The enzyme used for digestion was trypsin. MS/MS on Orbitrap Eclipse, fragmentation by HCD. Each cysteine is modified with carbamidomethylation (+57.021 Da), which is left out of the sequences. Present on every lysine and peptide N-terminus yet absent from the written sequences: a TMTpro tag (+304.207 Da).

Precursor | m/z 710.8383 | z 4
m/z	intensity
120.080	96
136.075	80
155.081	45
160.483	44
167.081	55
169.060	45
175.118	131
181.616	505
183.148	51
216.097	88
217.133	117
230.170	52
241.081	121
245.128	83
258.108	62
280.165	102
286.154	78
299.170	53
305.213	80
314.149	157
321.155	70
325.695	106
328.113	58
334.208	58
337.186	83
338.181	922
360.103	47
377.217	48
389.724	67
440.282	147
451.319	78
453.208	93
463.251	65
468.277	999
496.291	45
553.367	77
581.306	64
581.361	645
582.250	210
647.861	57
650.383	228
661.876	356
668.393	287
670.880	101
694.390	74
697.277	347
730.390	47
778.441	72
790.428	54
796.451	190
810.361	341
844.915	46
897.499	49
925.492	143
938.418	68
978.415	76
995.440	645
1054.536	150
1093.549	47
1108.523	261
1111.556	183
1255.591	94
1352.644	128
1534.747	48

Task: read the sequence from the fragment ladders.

The neutral mass calculated from the precursor m/z 710.8383 and charge 4+ is 2839.324 Da.

y series from the C-terminal end, starting value H2O + H+ (19.018):
y1 175.118: +156.100 = R
y2 338.181: +163.063 = Y
y3 453.208: +115.027 = D
y4 582.250: +129.042 = E
y5 697.277: +115.027 = D
y6 810.361: +113.084 = L/I
y7 938.418: +128.057 = Q
y8 995.440: +57.022 = G
y9 1108.523: +113.083 = L/I
y10 1255.591: +147.068 = F
y11 1352.644: +97.053 = P
Last y ion to whole peptide (MH+): 1487.69 = unidentified residues

Starting from a proton (1.007), the b series reads from the N-terminus:
b1 468.277: +467.270 = Y with the terminal +304.21
b2 581.361: +113.084 = L/I
b3 668.393: +87.032 = S
b4 796.451: +128.058 = Q
b5 925.492: +129.041 = E
b6 1054.536: +129.044 = E
b7 1111.556: +57.020 = G

Joining the ladders at b 1111.556 and y 1352.644: 377.14 = unidentified residues

The steps fix YLSQEEG[gap 377.14]PFLGQLDEDYR, where a mass stands for residues that they leave open. Any L could be I.

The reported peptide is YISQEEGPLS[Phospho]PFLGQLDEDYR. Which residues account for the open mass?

377.14: PLS[Phospho], 377.135 by calculation
Its calculated mass is 2839.328 Da, and the precursor gives 2839.324.

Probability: 99%
Peak labels:
mz,ion
175.118,y1
338.181,y2
453.208,y3
582.250,y4
697.277,y5
810.361,y6
938.418,y7
995.440,y8
1108.523,y9
1255.591,y10
1352.644,y11
468.277,b1
581.361,b2
668.393,b3
796.451,b4
925.492,b5
1054.536,b6
1111.556,b7
321.155,y2-NH3
978.415,y8-NH3
1534.747,y13-H3PO4
844.915,y15-H3PO4(2+)
650.383,b3-H2O
778.441,b4-H2O
1093.549,b7-H2O
440.282,a1
553.367,a2
897.499,a5
155.081,int(GP)
216.097,int(SQ)
217.133,int(PF-CO)
245.128,int(PF)
258.108,int(QE)
299.170,int(LGQ)
360.103,int(DED)
120.080,imm(F)
136.075,imm(Y)
305.213,tag ion